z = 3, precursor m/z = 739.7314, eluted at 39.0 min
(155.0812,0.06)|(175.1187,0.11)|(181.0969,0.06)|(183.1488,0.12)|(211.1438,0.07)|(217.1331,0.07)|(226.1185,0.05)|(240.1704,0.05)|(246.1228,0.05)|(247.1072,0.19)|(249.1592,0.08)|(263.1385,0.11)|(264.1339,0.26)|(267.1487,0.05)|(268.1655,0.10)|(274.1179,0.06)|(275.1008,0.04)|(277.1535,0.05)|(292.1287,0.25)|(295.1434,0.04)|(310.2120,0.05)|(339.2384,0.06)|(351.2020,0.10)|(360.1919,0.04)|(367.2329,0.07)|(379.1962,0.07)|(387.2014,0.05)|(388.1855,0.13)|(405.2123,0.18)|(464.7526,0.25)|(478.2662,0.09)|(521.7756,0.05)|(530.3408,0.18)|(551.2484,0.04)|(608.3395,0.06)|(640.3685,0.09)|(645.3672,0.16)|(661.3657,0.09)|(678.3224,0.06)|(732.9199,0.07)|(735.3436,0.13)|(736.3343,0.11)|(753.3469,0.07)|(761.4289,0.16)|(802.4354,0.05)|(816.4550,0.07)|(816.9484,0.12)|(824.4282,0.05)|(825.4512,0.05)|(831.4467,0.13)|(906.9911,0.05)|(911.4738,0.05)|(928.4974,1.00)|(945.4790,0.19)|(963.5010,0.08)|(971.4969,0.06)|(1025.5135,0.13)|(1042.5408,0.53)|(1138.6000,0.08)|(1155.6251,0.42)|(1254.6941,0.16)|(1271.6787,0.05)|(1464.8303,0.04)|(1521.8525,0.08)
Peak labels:
| m/z | ion |
|---|---|
| 155.0812 | internal-GP |
| 175.1187 | y1 |
| 183.1488 | internal-PI-28 |
| 211.1438 | internal-PI |
| 249.1592 | internal-YL-28 |
| 264.1339 | a2 |
| 268.1655 | internal-GPI |
| 274.1179 | b2-18 |
| 275.1008 | b2-17 |
| 277.1535 | internal-YL |
| 292.1287 | b2 |
| 310.2120 | internal-PIV |
| 367.2329 | internal-GPIV |
| 387.2014 | b3-18 |
| 388.1855 | b3-17 |
| 405.2123 | b3 |
| 464.7526 | y7^2 |
| 521.7756 | y8^2 |
| 530.3408 | y4 |
| 551.2484 | b4-17 |
| 645.3672 | y5 |
| 678.3224 | b5-18 |
| 732.9199 | y12^2 |
| 735.3436 | b6-18 |
| 736.3343 | b6-17 |
| 761.4289 | y13^2 |
| 816.4550 | y14-18^2 |
| 816.9484 | y14-17^2 |
| 825.4512 | y14^2 |
| 831.4467 | y6 |
| 906.9911 | y15^2 |
| 911.4738 | y7-17 |
| 928.4974 | y7 |
| 945.4790 | b8-18 |
| 963.5010 | b8 |
| 1025.5135 | y8-17 |
| 1042.5408 | y8 |
| 1138.6000 | y9-17 |
| 1155.6251 | y9 |
| 1254.6941 | y10 |
| 1271.6787 | b11-18 |
| 1464.8303 | y12 |
| 1521.8525 | y13 |
Leading candidate: QYLYQGPIVLNPWDQVKR
Match probability: 0.99
Could also be: nothing close
Molecular formula: C104H157N27O27 | Theoretical neutral mass: 2216.1742 Da | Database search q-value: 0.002 | Termini: one end was not made by the enzyme | Residues whose order the peaks leave open: Q1-Y2, P7-I8, Q15-K17

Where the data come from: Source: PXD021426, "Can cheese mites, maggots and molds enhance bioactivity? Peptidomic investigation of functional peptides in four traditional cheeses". Species in the dataset: Bos taurus and Ovis aries. Sample details: material: cheese; extract: water extract, Folch upper phase, C18 SPE peptides. The proteins underwent trypsin digestion. These spectra were measured on Q Exactive.